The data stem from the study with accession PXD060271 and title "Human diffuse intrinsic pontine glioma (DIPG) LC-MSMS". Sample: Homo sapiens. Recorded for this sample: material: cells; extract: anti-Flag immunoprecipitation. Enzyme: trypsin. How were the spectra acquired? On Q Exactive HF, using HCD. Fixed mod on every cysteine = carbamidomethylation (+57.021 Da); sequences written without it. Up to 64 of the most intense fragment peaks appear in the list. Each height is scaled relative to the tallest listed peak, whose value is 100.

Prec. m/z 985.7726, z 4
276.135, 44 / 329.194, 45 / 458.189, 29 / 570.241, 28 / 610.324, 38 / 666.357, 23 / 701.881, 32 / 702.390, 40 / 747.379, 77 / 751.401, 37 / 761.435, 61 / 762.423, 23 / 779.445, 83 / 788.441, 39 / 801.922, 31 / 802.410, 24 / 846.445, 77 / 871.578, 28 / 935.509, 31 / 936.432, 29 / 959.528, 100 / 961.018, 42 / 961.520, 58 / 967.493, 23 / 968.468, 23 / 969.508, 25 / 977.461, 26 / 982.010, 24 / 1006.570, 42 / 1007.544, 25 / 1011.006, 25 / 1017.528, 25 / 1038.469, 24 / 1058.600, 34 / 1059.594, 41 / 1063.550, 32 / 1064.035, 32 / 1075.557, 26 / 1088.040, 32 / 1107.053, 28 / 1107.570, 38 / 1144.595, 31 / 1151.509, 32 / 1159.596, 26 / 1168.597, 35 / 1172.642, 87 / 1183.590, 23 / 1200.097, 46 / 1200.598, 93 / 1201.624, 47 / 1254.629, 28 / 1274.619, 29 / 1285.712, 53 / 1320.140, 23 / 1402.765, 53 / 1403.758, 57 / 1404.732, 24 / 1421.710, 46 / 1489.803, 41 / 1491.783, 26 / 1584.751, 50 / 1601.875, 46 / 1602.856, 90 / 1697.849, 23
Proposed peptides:
1. LQTVHSIPLTINKEDDESPGLYGFLNVIVHSATGFK, probability 90%
Modifications: none; Molecular formula: C179H279N45O55; Precursor mass error: +4.9 ppm; Explained intensity: 35%; Backbone bonds with an ion: 16 of 35; Protein: Breakpoint cluster region protein (BCR, P11274); Location: 889-924; Precursor neutral mass: 3939.061 Da; Residues the ladder does not order: L1-S6, P8-E14, D15-E17, P19-G20, S31-K36
Fragment annotation: 610.324 y6, 666.357 b6, 747.379 y7, 761.435 b7-H2O, 762.423 b7-NH3, 779.445 b7, 846.445 y8, 959.528 y9, 967.493 b17 2+, 1011.006 b18 2+, 1058.600 y10, 1059.594 y10 13C, 1088.040 b20 2+, 1144.595 b21 2+, 1172.642 y11, 1183.590 y22 2+, 1254.629 b23 2+, 1285.712 y12, 1489.803 y14